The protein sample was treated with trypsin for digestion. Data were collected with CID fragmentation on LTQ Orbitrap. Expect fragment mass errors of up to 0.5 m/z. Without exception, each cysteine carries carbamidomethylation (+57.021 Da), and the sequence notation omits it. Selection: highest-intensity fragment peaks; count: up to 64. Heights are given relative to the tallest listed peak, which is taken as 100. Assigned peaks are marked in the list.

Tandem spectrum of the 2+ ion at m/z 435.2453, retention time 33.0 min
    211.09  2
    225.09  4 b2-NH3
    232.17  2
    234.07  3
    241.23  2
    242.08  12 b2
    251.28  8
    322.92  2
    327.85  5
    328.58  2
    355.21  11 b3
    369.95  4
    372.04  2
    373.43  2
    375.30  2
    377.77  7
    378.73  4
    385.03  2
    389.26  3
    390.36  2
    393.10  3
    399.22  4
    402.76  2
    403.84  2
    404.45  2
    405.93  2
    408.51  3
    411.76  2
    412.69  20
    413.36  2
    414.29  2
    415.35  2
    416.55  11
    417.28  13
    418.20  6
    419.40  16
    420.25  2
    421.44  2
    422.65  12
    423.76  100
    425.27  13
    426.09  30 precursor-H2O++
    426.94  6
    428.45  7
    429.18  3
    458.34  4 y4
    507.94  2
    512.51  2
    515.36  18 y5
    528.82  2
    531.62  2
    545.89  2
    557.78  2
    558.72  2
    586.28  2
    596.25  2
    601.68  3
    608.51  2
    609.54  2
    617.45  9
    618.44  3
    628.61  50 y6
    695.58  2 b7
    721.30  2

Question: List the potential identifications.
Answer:
- IQLGPEGR (firm)